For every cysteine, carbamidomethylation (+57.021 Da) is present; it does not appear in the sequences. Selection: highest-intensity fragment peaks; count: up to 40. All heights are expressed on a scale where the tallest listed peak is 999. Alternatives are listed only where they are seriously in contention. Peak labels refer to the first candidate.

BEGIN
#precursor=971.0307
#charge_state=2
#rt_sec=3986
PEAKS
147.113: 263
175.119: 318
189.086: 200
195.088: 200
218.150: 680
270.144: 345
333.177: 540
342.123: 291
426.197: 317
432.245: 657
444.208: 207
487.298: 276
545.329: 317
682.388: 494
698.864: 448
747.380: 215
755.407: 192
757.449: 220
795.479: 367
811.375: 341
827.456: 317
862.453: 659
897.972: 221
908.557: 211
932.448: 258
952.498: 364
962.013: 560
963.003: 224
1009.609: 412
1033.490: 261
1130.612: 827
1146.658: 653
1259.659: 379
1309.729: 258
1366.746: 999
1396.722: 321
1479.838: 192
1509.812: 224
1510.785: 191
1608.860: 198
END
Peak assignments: 147.11 is y1, 218.15 is y2, 333.18 is y3, 432.25 is y4, 545.33 is y5, 682.39 is y6, 795.48 is y7, 908.56 is y8, 1009.61 is y9, 1146.66 is y10, 1309.73 is y11, 1366.75 is y12, 1479.84 is y13, 827.46 is y15^2+, 189.09 is b2, 932.45 is b9, 1033.49 is b10, 1259.66 is b12, 1396.72 is b13, 698.86 is b13^2+, 1509.81 is b14, 755.41 is b14^2+, 1608.86 is b15, 862.45 is b16^2+, 897.97 is b17^2+, 270.14 is b3-H2O, 444.21 is b5-H2O, 962.01 is precursor-H2O^2+
Top candidate: TSVSSIGYHTILHIVDAK
How sure: 99%
Elemental formula: C87H141N23O27; Bond coverage: 15 of 17; Observed mass: 1940.047 Da

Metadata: Species sampled: Nasonia vitripennis. Digestion was done with trypsin. Analysis was carried out on Q Exactive HF.